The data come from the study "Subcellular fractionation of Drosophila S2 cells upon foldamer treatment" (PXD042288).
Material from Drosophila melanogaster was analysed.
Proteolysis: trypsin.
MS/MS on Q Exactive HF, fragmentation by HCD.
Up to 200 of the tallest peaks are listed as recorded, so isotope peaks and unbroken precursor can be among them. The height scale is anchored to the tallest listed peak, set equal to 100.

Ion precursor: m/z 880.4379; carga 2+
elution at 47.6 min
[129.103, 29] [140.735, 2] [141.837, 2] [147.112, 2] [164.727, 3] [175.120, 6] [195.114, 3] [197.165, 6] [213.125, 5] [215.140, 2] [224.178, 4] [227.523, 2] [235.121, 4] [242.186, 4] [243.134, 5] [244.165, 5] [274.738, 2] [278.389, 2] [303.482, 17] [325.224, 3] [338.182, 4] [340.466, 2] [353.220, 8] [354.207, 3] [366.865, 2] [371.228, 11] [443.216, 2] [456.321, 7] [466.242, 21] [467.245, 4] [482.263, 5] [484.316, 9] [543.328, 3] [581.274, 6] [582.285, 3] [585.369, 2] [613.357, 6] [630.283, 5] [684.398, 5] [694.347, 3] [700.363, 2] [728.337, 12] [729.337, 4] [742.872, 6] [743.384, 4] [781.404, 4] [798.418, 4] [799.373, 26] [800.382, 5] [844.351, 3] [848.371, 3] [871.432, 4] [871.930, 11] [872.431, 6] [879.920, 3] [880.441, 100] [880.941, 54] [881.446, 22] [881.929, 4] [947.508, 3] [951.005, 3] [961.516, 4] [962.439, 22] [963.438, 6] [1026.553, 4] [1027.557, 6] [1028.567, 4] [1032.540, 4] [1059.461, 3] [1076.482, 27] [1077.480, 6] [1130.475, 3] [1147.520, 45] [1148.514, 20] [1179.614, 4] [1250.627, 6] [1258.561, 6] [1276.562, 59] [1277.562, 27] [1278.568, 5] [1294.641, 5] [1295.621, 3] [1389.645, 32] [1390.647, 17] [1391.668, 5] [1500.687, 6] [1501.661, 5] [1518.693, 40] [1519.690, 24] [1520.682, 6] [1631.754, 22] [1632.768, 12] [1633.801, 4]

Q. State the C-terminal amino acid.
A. Arginine [R].

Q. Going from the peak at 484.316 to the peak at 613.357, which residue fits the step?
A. The observed gap, 129.041, agrees with the residue mass of glutamate (E), 129.043.

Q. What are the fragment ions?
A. y1 175.12 | y2 338.18 | y3 466.24 | y4 581.27 | y5 728.34 | y6 799.37 | y7 962.44 | y8 1076.48 | y9 1147.52 | y10 1276.56 | y11 1389.65 | y12 1518.69 | y13 1631.75 | b2 242.19 | b3 371.23 | b4 484.32 | b5 613.36 | b6 684.40 | b9 1032.54 | b10 1179.61 | b11 1294.64 | y8-NH3 1059.46 | y10-H2O 1258.56 | y12-H2O 1500.69 | y12-NH3 1501.66 | b2-H2O 224.18 | b3-H2O 353.22 | b3-NH3 354.21 | b7-NH3 781.40 | a4 456.32 | p-H2O(2+) 871.43 | p-NH3(2+) 871.93 | p(2+) 880.44 | int. LE-CO 215.14 | int. LE 243.13 | int. EIEA 443.22 | y3+i 467.25 | y5+i 729.34 | y6+i 800.38 | p-NH3(2+)+i 872.43 | p(2+)+i 880.94 | p(2+)+2i 881.45 | y7+i 963.44 | y8+i 1077.48 | y9+i 1148.51 | y10+i 1277.56 | y10+2i 1278.57 | y11+i 1390.65 | y12+i 1519.69 | y12+2i 1520.68 | y13+i 1632.77

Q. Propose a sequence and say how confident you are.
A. KLEIEANYAFDQYR
Reliability: 0.99

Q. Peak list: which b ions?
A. b2, b3, b4, b5, b6, b9, b10 and b11.

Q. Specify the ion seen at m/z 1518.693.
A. Peak m/z 1518.693 -> y12: the last 12 residues (EIEANYAFDQYR), charge 1+.

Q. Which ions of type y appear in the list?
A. y1, y2, y3, y4, y5, y6, y7, y8, y9, y10, y11, y12 and y13.